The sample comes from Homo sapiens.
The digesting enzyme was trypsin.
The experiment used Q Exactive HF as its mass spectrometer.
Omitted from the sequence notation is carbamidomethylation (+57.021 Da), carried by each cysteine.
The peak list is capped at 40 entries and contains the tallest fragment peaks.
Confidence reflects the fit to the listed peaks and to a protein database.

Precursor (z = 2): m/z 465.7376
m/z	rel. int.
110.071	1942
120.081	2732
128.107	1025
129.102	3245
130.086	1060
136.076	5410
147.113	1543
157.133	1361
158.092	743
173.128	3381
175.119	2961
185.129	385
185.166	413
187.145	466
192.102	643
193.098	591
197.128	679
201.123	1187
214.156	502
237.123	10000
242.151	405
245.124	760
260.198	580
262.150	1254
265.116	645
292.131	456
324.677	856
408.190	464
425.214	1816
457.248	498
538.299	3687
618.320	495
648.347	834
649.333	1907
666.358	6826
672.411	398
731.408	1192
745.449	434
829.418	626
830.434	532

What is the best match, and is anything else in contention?
- TYQLYSR [high]

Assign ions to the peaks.
136.076: Imm-Y; 158.092: y1-NH3; 175.119: y1; 214.156: QL-CO internal; 237.123: a2; 242.151: QL internal; 245.124: y2-NH3; 262.150: y2; 265.116: b2; 292.131: YQ internal; 324.677: y5-H2O++; 408.190: y3-NH3; 425.214: y3; 538.299: y4; 648.347: y5-H2O; 649.333: y5-NH3; 666.358: y5; 829.418: y6

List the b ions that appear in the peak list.
b2.

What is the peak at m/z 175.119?
m/z 175.119 is assigned as y1, that is, the last residue (R), charge 1+.